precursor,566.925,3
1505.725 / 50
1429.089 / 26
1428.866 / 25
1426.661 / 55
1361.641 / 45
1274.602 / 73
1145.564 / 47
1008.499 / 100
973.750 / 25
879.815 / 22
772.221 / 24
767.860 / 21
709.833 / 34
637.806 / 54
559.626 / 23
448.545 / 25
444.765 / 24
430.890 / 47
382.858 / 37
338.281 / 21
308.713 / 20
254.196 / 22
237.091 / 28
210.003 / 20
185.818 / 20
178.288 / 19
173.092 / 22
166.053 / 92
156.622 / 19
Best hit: LRDRQSHDHESTAM[Oxidation]
Estimated confidence: 0.90
Could also be: n/a
Elemental formula: C66H107N25O26S | Matched intensity: 44% | Precursor neutral mass: 1697.753 Da | Specificity: one end was not made by the enzyme | Residues whose order the peaks leave open: L1-D8
Fragment annotation: 166.053 (y1) | 173.092 (y2-CH4SO) | 237.091 (y2) | 637.806 (b10++) | 1008.499 (b8) | 1145.564 (b9) | 1274.602 (b10) | 1361.641 (b11)

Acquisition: The sample analysed here came from Caenorhabditis elegans. Experimental condition: strain: syp-4::ha(ie29); gfp::cosa-1(meIs8); genotype: HA-tagged SYP-4, GFP-tagged COSA-1; material: meiotic nuclei from germline; time: young adult (48 hours after L1); medium: peptone-enriched nematode growth medium with E. coli OP50; treatment: bait: anti-HA antibody (SYP-4::HA); extract: anti-HA immunoprecipitation, in-gel digestion. Cleaved with chymotrypsin.